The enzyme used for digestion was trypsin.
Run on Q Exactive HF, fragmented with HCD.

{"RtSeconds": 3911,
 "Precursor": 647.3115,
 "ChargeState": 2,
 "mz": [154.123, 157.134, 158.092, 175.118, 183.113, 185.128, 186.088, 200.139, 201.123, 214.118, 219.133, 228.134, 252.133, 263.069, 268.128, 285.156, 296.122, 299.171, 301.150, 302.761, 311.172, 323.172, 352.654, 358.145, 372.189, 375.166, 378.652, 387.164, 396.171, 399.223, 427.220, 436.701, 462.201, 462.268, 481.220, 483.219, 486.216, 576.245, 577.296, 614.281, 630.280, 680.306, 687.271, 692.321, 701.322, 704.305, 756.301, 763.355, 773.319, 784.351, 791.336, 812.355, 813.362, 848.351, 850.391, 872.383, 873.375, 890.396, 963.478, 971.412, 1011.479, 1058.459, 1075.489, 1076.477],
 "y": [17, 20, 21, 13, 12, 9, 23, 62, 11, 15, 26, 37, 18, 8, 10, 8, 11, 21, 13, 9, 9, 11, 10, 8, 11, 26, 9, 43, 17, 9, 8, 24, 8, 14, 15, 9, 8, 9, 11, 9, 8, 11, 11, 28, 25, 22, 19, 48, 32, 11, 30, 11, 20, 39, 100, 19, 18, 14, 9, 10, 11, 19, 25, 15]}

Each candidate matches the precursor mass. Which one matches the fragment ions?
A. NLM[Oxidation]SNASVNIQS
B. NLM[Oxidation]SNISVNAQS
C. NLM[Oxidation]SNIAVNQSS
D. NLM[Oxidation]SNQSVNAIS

Answer: D

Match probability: 0.99
Assignments: 219.133 y2, 228.134 b2, 375.166 b3, 462.201 b4, 576.245 b5, 704.305 b6, 791.336 b7, 890.396 b8, 1075.489 b10, 201.123 y2-18, 311.172 b3-64, 358.145 b3-17, 687.271 b6-17, 773.319 b7-18, 872.383 b8-18, 873.375 b8-17, 1011.479 b10-64, 1058.459 b10-17, 200.139 a2, 285.156 int. VNA, 299.171 int. NAI, 301.150 int. SVN, 372.189 int. SVNA